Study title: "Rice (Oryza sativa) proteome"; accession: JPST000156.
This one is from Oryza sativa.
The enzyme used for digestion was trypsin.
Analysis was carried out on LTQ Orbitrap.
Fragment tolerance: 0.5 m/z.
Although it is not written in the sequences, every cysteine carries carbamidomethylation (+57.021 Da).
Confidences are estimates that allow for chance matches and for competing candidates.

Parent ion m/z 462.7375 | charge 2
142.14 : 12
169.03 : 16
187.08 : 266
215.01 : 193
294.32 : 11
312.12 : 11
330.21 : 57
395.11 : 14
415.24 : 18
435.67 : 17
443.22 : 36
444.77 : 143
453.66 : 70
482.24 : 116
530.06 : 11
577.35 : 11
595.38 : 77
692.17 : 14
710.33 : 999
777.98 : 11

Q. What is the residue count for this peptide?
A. The peptide is 8 residues long.

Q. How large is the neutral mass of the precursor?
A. 923.460 Da; that is (m/z − 1.00728) times 2.

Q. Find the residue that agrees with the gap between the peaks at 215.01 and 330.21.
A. That is a gap of 115.20, so it matches aspartate (D) (residue mass 115.03).

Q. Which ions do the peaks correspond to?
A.
- 482.24: y4
- 595.38: y5
- 710.33: y6
- 215.01: b2
- 330.21: b3
- 443.22: b4
- 187.08: a2
- 453.66: parent-H2O 2+

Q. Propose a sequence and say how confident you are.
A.
* DVDLSTFK (confident, 99%)

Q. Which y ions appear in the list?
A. y4, y5 and y6.

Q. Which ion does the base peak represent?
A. The signal at m/z 710.33 corresponds to y6, namely the last 6 residues (DLSTFK), charge 1+.